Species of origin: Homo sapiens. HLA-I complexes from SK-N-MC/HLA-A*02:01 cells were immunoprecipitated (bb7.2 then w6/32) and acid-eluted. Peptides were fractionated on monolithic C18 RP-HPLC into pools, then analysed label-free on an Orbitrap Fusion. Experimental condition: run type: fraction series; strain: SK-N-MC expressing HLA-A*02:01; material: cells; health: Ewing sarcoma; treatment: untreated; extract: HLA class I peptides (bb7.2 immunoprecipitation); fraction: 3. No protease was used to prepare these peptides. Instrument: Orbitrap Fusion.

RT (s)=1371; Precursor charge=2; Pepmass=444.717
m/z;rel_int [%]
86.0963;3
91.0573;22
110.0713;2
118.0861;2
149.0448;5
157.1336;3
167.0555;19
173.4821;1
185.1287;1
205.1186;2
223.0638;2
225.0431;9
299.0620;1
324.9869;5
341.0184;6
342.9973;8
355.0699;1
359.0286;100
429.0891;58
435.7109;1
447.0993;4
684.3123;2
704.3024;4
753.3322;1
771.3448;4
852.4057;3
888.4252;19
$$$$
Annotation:
118.0861	y1 +V
205.1186	y2 +S
704.3024	y7
185.1287	b2 +AL
684.3123	b7
771.3448	b8 +S
753.3322	b8-18
157.1336	a2
435.7109	precursor-18^2
888.4252	precursor
86.0963	immonium L/I
110.0713	immonium H
Proposed peptides:
1. ALAHM[Oxidation]GSSV 90%
Modified residues: oxidation on M5 | Bond coverage: 3 of 8 | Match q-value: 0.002 | Protein's organism: Homo sapiens